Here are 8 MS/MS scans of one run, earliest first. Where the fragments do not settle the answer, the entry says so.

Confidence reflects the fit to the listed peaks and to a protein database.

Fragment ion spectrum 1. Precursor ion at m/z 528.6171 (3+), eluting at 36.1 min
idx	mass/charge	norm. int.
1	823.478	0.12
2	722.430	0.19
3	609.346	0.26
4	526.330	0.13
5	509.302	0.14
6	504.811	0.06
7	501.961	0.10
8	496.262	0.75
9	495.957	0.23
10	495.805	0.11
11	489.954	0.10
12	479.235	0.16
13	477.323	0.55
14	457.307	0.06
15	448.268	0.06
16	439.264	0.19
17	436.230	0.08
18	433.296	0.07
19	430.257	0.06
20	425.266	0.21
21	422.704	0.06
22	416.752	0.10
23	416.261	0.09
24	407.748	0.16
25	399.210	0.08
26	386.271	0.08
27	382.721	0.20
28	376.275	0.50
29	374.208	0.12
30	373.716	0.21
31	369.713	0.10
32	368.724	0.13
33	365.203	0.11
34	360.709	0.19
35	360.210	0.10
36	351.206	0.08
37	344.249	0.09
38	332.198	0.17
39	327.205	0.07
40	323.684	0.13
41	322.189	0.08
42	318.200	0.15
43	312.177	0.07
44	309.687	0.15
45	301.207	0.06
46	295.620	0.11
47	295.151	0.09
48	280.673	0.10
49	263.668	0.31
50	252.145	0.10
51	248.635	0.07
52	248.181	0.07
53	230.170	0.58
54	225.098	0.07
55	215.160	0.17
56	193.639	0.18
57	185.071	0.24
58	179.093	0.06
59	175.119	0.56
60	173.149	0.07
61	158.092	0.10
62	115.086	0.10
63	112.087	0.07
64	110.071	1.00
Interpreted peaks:
mz,ion
110.071,imm H
112.087,imm R-NH3
158.092,y1-NH3
175.119,y1
193.639,b1++
225.098,internal-SH
230.170,intact tag
248.635,y4++
263.668,b3-H3PO4++
295.151,y2-NH3
312.177,y2
332.198,b4-H3PO4++
382.721,b5-H3PO4++
386.271,b1
399.210,y3
422.704,b5-H2O++
439.264,b6-H3PO4++
457.307,b2
479.235,y4-NH3
495.805,b7-H3PO4++
495.957,prec-H3PO4+++
496.262,y4
526.330,b3-H3PO4
609.346,y5
722.430,y6
823.478,y7
First choice: (+229.16)-RAS(+79.97)HTLLPSHR
Probability: 99%

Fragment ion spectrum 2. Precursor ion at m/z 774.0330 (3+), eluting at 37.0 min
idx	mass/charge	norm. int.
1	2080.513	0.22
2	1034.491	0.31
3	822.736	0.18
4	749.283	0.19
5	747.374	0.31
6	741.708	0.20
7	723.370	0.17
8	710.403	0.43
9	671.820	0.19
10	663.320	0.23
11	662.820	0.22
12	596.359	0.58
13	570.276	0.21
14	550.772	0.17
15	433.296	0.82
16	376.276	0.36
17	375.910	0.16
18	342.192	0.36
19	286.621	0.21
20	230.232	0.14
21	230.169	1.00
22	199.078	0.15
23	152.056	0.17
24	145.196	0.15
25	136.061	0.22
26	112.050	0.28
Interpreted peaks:
mz,ion
230.169,intact tag
342.192,b5-H3PO4++
376.276,y1
433.296,y2
570.276,b13-H3PO4++
596.359,y3
662.820,b15-H3PO4++
663.320,b15-H3PO4++ 13C
710.403,y4
First choice: (+229.16)-GNRGS(+79.97)GGGGGGGGQGSTNYGK(+229.16)
Probability: 80%
Close rivals: (+229.16)-GNRGSGGGGGGGGQGS(+79.97)TNYGK(+229.16) (confidence 5%)

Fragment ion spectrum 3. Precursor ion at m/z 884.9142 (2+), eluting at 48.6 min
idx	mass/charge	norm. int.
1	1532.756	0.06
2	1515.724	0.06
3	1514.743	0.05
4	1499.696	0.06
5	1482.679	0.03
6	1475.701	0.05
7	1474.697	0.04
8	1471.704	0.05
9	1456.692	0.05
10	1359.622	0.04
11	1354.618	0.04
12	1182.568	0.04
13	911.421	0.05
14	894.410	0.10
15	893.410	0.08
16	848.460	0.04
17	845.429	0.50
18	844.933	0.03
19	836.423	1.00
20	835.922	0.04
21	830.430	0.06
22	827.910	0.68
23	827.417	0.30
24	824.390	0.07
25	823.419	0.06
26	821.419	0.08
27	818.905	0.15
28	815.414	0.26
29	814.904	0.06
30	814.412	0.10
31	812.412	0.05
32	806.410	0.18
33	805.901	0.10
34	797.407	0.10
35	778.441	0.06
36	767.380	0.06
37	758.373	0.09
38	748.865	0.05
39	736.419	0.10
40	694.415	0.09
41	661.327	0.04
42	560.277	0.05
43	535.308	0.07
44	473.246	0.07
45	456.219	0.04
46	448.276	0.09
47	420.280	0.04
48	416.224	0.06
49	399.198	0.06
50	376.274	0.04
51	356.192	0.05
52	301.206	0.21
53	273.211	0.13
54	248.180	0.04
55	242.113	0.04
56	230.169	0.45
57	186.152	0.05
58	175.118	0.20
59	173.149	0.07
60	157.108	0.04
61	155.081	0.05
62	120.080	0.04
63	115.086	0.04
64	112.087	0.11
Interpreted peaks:
mz,ion
112.087,imm R-NH3
120.080,imm F
157.108,y1-H2O
175.118,y1
230.169,intact tag
273.211,a1
301.206,b1
399.198,y4-NH3
416.224,y4
420.280,a2
448.276,b2
456.219,y5-NH3
473.246,y5
535.308,b3
560.277,y6
661.327,y7
748.865,b13-H3PO4++
778.441,b5
824.390,y8
835.922,prec-H3PO4++
893.410,y9-H3PO4
First choice: (+229.16)-AFSSRS(+79.97)YTSGPGSR
Probability: 95%

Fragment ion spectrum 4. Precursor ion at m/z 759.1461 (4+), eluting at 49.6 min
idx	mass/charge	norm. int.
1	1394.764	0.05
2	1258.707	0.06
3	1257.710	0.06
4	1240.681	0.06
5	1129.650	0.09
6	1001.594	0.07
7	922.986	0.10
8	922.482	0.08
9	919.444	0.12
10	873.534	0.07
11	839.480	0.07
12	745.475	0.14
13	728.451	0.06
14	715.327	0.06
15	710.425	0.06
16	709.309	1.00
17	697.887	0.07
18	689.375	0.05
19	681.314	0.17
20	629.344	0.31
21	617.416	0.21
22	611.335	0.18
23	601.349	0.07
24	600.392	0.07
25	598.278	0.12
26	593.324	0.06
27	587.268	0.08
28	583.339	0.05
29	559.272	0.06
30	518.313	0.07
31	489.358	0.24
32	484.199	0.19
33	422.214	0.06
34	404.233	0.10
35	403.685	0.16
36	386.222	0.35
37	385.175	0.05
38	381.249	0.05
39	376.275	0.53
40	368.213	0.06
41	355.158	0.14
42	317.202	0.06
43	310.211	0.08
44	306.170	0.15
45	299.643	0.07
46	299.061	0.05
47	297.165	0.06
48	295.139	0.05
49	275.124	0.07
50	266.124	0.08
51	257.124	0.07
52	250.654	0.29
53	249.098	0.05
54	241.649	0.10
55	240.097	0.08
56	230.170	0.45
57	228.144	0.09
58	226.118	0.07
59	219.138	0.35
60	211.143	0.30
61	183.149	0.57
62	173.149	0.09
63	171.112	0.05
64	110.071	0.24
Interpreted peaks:
mz,ion
110.071,imm H
171.112,internal-VA
183.149,internal-PL-CO
211.143,internal-PL
226.118,internal-PQ
230.170,intact tag
257.124,internal-QQ
266.124,internal-QH
275.124,internal-HH
310.211,internal-PLV
317.202,b1
376.275,y1
381.249,internal-PLVA
386.222,b2-H3PO4
484.199,b2
489.358,y2
587.268,internal-PSQHH
600.392,y3-NH3
611.335,b4-H3PO4
617.416,y3
681.314,a4
689.375,y9-NH3++
697.887,y9++
709.309,b4
715.327,internal-PSQHHQ
728.451,y4-NH3
745.475,y4
873.534,y5
919.444,b6
922.482,y13++
922.986,y13++ 13C
1001.594,y6
1129.650,y7
1240.681,y8-NH3
1257.710,y8
1258.707,y8 13C
1394.764,y9
First choice: (+229.16)-SS(+79.97)PQPLVATPSQHHQQQQQQIK(+229.16)
Probability: 98%

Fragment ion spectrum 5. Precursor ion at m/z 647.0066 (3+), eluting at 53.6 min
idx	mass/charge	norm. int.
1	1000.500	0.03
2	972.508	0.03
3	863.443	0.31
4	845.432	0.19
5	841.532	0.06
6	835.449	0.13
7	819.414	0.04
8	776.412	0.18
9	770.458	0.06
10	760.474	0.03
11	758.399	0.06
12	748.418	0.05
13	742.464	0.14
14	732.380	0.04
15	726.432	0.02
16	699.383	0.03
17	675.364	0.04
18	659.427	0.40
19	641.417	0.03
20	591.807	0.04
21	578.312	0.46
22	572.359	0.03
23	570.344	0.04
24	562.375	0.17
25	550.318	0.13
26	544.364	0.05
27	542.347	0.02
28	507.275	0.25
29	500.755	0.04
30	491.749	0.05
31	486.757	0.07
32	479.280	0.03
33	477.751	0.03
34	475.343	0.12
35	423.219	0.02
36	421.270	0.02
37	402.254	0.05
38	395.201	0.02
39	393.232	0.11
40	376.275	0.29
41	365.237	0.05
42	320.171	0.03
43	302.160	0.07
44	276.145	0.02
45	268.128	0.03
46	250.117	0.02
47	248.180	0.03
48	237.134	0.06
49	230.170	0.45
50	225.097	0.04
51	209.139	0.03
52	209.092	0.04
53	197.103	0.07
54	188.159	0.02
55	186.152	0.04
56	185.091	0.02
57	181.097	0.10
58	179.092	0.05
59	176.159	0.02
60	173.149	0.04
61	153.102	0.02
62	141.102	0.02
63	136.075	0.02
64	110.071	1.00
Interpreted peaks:
mz,ion
110.071,imm H
136.075,imm Y
185.091,internal-PS
197.103,internal-SH-CO
209.139,internal-HV-CO
225.097,internal-SH
230.170,intact tag
237.134,internal-HV
365.237,a1
376.275,y1
393.232,b1
421.270,y6-H3PO4++
475.343,y2
479.280,a2
491.749,b7-H2O++
500.755,b7++
507.275,b2
544.364,y3-H2O
550.318,a3
562.375,y3
578.312,b3
591.807,b9-H3PO4++
641.417,y4-H2O
659.427,y4
675.364,b4
742.464,y5-H3PO4
748.418,a5
758.399,b5-H2O
776.412,b5
835.449,a6
841.532,y6-H3PO4
845.432,b6-H2O
863.443,b6
972.508,a7
1000.500,b7
First choice: (+229.16)-YNAPTSHVT(+79.97)PSVK(+229.16)
Probability: 99%

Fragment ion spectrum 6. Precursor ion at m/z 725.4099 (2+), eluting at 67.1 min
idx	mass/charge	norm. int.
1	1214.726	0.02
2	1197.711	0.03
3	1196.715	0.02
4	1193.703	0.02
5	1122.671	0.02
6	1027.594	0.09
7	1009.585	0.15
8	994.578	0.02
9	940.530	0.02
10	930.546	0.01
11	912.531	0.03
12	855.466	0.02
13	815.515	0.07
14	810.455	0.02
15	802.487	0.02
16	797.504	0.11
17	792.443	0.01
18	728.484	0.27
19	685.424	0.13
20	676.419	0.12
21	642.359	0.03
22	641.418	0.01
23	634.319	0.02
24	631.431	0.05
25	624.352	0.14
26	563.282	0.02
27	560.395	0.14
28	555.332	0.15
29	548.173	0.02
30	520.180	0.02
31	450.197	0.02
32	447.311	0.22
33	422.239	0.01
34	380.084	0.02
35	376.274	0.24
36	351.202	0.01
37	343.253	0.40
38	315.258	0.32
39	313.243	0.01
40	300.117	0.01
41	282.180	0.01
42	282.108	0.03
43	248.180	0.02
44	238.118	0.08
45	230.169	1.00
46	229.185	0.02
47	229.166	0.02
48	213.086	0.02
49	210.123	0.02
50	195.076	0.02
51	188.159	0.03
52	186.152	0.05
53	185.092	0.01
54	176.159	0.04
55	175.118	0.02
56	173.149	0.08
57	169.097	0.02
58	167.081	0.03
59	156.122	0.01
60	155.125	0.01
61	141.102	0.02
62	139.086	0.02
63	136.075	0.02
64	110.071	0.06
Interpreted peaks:
mz,ion
141.102,internal-PA-CO
169.097,internal-PA
185.092,internal-PD-CO
213.086,internal-PD
230.169,intact tag
282.180,internal-PAL
315.258,a1
343.253,b1
376.274,y1
380.084,internal-PDS(+79.97)
447.311,y2
548.173,internal-PDS(+79.97)PA
555.332,b3
560.395,y3
624.352,b4-H3PO4
631.431,y4
676.419,prec-H3PO4++
728.484,y5
792.443,b6-H3PO4
797.504,y6-H3PO4
912.531,y7-H3PO4
1009.585,y8-H3PO4
First choice: (+229.16)-LPDS(+79.97)PALAK(+229.16)
Probability: 99%

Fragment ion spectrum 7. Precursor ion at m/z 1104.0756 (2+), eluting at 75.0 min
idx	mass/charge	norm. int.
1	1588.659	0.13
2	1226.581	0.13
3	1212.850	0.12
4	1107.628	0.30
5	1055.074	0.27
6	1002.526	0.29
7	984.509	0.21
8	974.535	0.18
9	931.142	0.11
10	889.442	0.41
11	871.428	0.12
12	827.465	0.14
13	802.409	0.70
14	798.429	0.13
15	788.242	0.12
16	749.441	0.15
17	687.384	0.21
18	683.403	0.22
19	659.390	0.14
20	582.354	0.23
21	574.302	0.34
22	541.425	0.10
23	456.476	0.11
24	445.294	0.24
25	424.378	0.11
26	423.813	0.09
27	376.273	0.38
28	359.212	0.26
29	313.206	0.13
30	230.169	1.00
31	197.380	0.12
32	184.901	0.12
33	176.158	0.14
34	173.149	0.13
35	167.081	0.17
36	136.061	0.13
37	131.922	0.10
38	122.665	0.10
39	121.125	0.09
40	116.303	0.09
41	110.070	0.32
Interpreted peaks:
mz,ion
110.070,imm H
230.169,intact tag
359.212,b1
376.273,y1
445.294,y2-H3PO4
574.302,b3
582.354,y3-H3PO4
659.390,a4
683.403,y4-H3PO4
687.384,b4
798.429,y5-H3PO4
802.409,b5
871.428,b6-H2O
889.442,b6
974.535,a7
984.509,b7-H2O
1002.526,b7
1055.074,prec-H3PO4++
1107.628,y8-H3PO4
First choice: (+229.16)-ETNLDSLPLVDTHS(+79.97)K(+229.16)
Probability: 99%

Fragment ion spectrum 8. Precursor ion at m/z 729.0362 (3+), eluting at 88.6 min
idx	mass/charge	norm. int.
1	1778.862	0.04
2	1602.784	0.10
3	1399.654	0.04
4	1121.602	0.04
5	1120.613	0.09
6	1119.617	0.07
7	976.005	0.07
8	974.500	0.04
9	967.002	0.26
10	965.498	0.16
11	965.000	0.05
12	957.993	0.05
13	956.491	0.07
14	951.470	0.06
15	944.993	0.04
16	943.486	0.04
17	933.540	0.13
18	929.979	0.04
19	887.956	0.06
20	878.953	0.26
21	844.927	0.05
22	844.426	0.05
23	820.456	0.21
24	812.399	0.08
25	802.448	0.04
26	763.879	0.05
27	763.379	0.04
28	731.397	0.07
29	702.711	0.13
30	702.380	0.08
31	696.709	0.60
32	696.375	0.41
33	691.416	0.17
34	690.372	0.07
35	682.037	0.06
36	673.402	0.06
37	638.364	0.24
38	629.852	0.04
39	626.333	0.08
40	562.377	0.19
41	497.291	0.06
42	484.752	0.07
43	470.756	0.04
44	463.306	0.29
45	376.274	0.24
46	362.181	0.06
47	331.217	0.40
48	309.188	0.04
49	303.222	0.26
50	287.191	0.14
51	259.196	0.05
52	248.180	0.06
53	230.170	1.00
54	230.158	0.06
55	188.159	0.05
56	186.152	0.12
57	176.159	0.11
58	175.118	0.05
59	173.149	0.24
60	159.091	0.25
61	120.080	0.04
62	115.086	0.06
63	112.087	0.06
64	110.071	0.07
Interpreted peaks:
mz,ion
112.087,imm R-NH3
159.091,imm W
230.170,intact tag
303.222,a1
331.217,b1
376.274,y1
463.306,y2
484.752,b7-H3PO4++
497.291,b3-H3PO4
562.377,y3
626.333,b4-H3PO4
629.852,y8-NH3++
638.364,y8++
673.402,y4-H2O
691.416,y4
696.375,prec-H3PO4+++
696.709,prec-H3PO4+++ 13C
731.397,y10++
763.379,b11-H3PO4++
763.879,b11-H3PO4++ 13C
802.448,y5-H2O
812.399,b6-H3PO4
820.456,y5
878.953,y13-H3PO4++
933.540,y6
1119.617,y7
1120.613,y7 13C
First choice: (+229.16)-TPS(+79.97)EADRWLEEVSK(+229.16)
Probability: 98%

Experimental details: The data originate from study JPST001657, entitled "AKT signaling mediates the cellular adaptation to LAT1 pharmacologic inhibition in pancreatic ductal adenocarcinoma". The biological source of the sample is Homo sapiens. Proteolysis: trypsin. Which instrument? Q Exactive.